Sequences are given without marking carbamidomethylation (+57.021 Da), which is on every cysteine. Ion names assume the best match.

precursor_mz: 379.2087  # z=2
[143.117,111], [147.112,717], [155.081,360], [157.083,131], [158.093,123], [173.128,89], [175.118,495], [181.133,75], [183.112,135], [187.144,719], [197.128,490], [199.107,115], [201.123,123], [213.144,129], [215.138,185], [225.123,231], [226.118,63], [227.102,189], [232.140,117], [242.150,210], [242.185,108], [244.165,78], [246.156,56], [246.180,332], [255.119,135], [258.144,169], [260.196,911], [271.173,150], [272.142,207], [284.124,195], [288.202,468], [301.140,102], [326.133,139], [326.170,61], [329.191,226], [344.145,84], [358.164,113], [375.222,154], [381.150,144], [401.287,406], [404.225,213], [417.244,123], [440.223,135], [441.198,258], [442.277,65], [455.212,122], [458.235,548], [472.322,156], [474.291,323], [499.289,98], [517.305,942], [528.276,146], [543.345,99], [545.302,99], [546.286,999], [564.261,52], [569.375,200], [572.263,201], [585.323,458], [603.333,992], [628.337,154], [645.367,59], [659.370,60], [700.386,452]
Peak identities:
y1 147.112
y2 260.196
y3 375.222
y4 474.291
y5 603.333
y6 700.386
b2 155.081
b3 284.124
y2-H2O 242.185
y5-H2O 585.323
internal EVD-H2O 326.133
internal PEV 326.170
internal EVD 344.145
internal PEVD 441.198
Leading candidate: GPEVDIK, probability 90%
Modified residues: none
Monoisotopic mass: 756.4018 Da
Error: +1.4 ppm
Measured neutral mass: 756.403 Da
Order taken from the database: none

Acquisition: The sample derives from Homo sapiens. Conditions of this sample: material: kidney glomeruli (laser-microdissected, FFPE biopsy); clinical group: membranous nephropathy. Protease for the digest: trypsin. Mass spectrometer: Q Exactive.